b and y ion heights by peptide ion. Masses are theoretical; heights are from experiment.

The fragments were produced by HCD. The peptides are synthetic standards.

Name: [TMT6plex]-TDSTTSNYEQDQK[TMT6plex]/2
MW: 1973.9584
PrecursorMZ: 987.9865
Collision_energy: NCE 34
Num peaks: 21
331.218 13 b1+
376.276 23 y1+
446.245 56 b2+
504.334 100 y2+
533.277 11 b3+
619.361 17 y3+
634.325 10 b4+
735.372 14 b5+
747.420 15 y4+
822.404 7 b6+
876.462 13 y5+
936.447 14 b7+
1039.526 9 y6+
1099.510 10 b8+
1153.569 9 y7+
1228.553 13 b9+
1240.601 10 y8+
1341.648 6 y9+
1356.612 5 b10+
1471.639 22 b11+
1529.728 10 y11+

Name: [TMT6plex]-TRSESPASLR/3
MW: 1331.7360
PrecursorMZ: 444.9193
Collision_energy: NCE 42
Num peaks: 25
175.119 100 y1+
244.163 26 b2++
272.166 23 y5++
287.679 5 b3++
288.203 7 y2+
331.218 10 b1+
352.200 28 b4++
375.235 27 y3+
395.716 38 b5++
444.243 15 b6++
446.272 53 y4+
479.761 41 b7++
487.319 1 b2+
501.770 5 y9++
523.277 28 b8++
543.325 67 y5+
574.351 1 b3+
579.819 7 b9++
630.357 27 y6+
703.394 3 b4+
759.400 6 y7+
790.426 2 b5+
846.432 11 y8+
958.516 2 b7+
1045.548 2 b8+

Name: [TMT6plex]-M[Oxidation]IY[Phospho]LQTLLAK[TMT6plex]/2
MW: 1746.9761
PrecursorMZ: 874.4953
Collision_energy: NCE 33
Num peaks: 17
376.276 100 y1+
377.206 52 b1+
447.313 90 y2+
490.290 20 b2+
560.397 61 y3+
673.481 28 y4+
733.319 11 b3+
774.529 35 y5+
846.403 12 b4+
902.587 24 y6+
974.462 10 b5+
1015.671 15 y7+
1075.510 2 b6+
1188.594 6 b7+
1258.701 14 y8+
1301.678 9 b8+
1371.785 18 y9+

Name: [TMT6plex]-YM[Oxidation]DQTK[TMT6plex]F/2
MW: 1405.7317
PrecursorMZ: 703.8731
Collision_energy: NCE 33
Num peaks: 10
393.234 48 b1+
523.344 27 y2+
540.269 10 b2+
621.334 30 b6++
624.392 16 y3+
655.296 55 b3+
752.450 100 y4+
783.354 7 b4+
867.477 21 y5+
1014.513 9 y6+

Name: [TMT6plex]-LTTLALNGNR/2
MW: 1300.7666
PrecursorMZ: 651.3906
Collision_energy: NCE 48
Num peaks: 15
175.119 100 y1+
289.162 10 y2+
343.254 78 b1+
346.183 25 y3+
444.302 47 b2+
460.226 15 y4+
545.350 88 b3+
573.310 9 y5+
644.347 13 y6+
658.434 67 b4+
729.471 49 b5+
757.432 9 y7+
842.555 4 b6+
858.479 8 y8+
959.527 11 y9+

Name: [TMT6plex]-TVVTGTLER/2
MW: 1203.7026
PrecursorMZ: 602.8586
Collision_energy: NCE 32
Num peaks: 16
175.119 100 y1+
304.162 6 y2+
331.218 43 b1+
417.246 3 y3+
430.286 46 b2+
518.293 3 y4+
529.355 47 b3+
575.315 18 y5+
630.402 28 b4+
676.362 36 y6+
687.424 32 b5+
775.431 48 y7+
788.472 74 b6+
874.499 55 y8+
901.556 35 b7+
1030.598 54 b8+

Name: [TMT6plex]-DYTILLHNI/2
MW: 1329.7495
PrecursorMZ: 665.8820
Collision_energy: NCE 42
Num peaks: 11
132.102 1 y1+
246.145 5 y2+
345.197 17 b1+
383.204 12 y3+
496.288 1 y4+
508.260 19 b2+
543.313 1 b7++
609.308 80 b3+
722.392 100 b4+
835.476 78 b5+
948.560 17 b6+

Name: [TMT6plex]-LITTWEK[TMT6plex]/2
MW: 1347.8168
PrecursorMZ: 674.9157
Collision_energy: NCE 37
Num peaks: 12
343.254 100 b1+
376.276 53 y1+
456.338 51 b2+
505.318 32 y2+
557.386 29 b3+
658.434 23 b4+
691.398 31 y3+
792.445 28 y4+
844.513 9 b5+
893.493 44 y5+
973.556 16 b6+
1006.577 33 y6+

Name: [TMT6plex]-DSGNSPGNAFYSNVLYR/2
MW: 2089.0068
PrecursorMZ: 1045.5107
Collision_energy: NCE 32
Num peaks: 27
175.119 45 y1+
338.182 13 y2+
345.197 64 b1+
432.229 30 b2+
451.266 15 y3+
489.251 19 b3+
550.335 7 y4+
603.294 68 b4+
664.378 11 y5+
690.326 85 b5+
751.410 19 y6+
844.400 6 b7+
914.473 20 y7+
958.443 28 b8+
1029.480 34 b9+
1061.542 20 y8+
1132.579 23 y9+
1176.548 33 b10+
1246.621 6 y10+
1303.643 10 y11+
1339.612 10 b11+
1400.696 100 y12+
1426.644 9 b12+
1487.728 24 y13+
1540.687 14 b13+
1658.792 16 y15+
1745.824 30 y16+

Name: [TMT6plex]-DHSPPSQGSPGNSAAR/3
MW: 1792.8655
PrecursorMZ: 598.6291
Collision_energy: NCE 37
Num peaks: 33
175.119 10 y1+
241.632 10 b2++
246.156 2 y2+
285.148 18 b3++
317.193 4 y3+
333.674 26 b4++
336.675 30 y7++
345.197 20 b1+
380.191 3 y8++
382.200 6 b5++
404.225 6 y4+
425.716 8 b6++
482.256 42 b2+
489.746 6 b7++
516.247 2 y11++
518.268 16 y5+
561.773 2 b9++
564.773 7 y12++
569.288 100 b3+
575.290 22 y6+
613.300 47 y13++
666.341 3 b4+
672.342 92 y7+
759.374 19 y8+
816.396 67 y9+
850.426 6 b6+
944.454 18 y10+
978.484 2 b7+
1031.486 29 y11+
1035.506 2 b8+
1122.538 1 b9+
1128.539 33 y12+
1225.592 3 y13+

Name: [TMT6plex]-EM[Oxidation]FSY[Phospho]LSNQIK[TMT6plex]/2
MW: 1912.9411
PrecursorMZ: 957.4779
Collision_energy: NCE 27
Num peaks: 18
359.213 31 b1+
376.276 100 y1+
489.360 33 y2+
506.248 17 b2+
617.418 11 y3+
653.317 12 b3+
731.461 10 y4+
740.349 5 b4+
818.493 21 y5+
931.577 12 y6+
983.378 7 b5+
1096.462 10 b6+
1174.607 7 y7+
1297.537 6 b8+
1408.708 12 y9+
1425.596 8 b9+
1538.680 20 b10+
1555.743 7 y10+

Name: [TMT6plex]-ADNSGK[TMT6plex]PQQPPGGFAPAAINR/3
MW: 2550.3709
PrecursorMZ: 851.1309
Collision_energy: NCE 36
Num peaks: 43
175.119 14 y1+
289.162 3 y2+
301.207 7 b1+
402.246 2 y3+
416.234 24 b2+
473.283 3 y4+
516.298 41 b6++
530.277 5 b3+
535.791 8 y11++
544.320 2 y5+
564.824 3 b7++
584.317 37 y12++
617.309 5 b4+
628.854 39 b8++
641.373 24 y6+
674.331 5 b5+
692.883 95 b9++
712.410 9 y7+
741.409 7 b10++
818.446 4 b12++
846.957 4 b13++
859.478 4 y8+
916.500 6 y9+
920.491 8 b14++
939.531 2 y16++
956.010 11 b15++
968.042 2 y17++
973.521 16 y10+
1011.558 4 y18++
1031.589 17 b6+
1040.055 3 b17++
1068.579 8 y19++
1070.574 44 y11+
1075.573 3 b18++
1126.093 3 y20++
1132.115 1 b19++
1167.627 100 y12+
1189.137 7 b20++
1256.700 7 b8+
1295.686 7 y13+
1384.759 13 b9+
1423.744 2 y14+
1520.797 20 y15+